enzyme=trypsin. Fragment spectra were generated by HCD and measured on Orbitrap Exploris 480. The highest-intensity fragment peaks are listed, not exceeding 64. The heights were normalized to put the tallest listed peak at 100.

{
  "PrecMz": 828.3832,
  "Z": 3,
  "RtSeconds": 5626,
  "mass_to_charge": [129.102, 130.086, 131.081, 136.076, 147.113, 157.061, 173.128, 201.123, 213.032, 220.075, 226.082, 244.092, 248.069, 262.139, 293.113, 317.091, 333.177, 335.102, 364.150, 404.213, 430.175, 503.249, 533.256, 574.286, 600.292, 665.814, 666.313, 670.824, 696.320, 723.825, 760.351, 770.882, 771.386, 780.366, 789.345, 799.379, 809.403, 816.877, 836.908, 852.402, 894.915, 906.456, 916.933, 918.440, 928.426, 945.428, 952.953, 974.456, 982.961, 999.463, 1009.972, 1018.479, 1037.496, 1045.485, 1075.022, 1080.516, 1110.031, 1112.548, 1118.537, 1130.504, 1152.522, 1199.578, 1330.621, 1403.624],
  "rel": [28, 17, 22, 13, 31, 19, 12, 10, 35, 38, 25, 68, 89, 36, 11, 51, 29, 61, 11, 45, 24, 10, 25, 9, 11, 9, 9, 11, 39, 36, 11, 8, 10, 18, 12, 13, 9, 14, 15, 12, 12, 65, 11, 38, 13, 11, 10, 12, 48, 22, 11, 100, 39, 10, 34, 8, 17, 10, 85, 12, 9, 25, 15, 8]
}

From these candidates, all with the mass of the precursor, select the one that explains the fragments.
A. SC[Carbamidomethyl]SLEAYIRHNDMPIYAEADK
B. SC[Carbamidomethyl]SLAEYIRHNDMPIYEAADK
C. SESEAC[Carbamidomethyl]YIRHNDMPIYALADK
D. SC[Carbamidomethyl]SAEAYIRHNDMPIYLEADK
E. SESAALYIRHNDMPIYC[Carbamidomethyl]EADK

(B)
Count the b and y ions that match: 22 for A, 24 for B, 3 for C, 7 for D and 3 for E.

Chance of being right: 0.99
Ion assignments: 147.113 = y1 +K, 262.139 = y2 +D, 333.177 = y3 +A, 404.213 = y4 +A, 533.256 = y5 +E, 696.320 = y6 +Y, 809.403 = y7 +I, 906.456 = y8 +P, 1037.496 = y9 +M, 1152.522 = y10 +D, 1403.624 = y12 +HN, 780.366 = y13++ +R, 836.908 = y14++ +I, 918.440 = y15++ +Y, 982.961 = y16++ +E, 1018.479 = y17++ +A, 1075.022 = y18++ +L, 1118.537 = y19++ +S, 248.069 = b2 +SC[Carbamidomethyl], 335.102 = b3 +S, 1080.516 = b9, 666.313 = b11++ +HN, 723.825 = b12++ +D, 789.345 = b13++ +M, 129.102 = y1-H2O, 130.086 = y1-NH3, 974.456 = y16-NH3++, 1009.972 = y17-NH3++, 1110.031 = y19-NH3++, 317.091 = b3-H2O, 430.175 = b4-H2O, 220.075 = a2, 173.128 = internal SL-CO, 201.123 = internal SL, 293.113 = internal EY, 364.150 = internal AEY, 503.249 = internal PIYE, 574.286 = internal PIYEA, 136.076 = immonium Y